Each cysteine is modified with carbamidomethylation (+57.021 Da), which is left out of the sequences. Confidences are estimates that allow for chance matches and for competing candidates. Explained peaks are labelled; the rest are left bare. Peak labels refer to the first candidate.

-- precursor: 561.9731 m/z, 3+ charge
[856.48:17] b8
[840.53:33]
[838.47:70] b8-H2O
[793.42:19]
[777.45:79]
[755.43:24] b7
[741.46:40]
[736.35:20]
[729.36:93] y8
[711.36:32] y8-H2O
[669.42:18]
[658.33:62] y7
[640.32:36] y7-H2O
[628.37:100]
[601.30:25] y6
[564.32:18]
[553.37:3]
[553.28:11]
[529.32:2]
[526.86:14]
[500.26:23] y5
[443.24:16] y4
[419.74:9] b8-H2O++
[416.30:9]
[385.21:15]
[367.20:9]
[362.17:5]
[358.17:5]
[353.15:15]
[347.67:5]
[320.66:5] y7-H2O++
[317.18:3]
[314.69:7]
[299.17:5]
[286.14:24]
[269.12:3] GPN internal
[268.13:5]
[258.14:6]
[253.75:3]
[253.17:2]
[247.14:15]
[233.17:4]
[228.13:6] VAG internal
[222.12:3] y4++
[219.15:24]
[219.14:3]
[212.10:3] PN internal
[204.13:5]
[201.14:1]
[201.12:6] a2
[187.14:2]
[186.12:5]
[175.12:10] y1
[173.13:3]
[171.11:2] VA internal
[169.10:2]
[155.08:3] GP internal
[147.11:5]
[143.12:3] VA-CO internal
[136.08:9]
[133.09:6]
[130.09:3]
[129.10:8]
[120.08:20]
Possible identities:
1. DLKVDLATVAGTGPNGR: 99%
Matched intensity: 43% | Bond coverage: 8 of 16 | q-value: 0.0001 | Protein: Dihydrolipoamide acetyltransferase component of pyruvate dehydrogenase complex (CHLRE_03g158900v5, A0A2K3DW88) | Protein positions: 198-214 | Organism: Chlamydomonas reinhardtii | Residues the ladder does not order: D1-A7, P14-G16

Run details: The biological source of the sample is Chlamydomonas reinhardtii. The digesting enzyme was trypsin. The spectra were recorded on Q Exactive HF.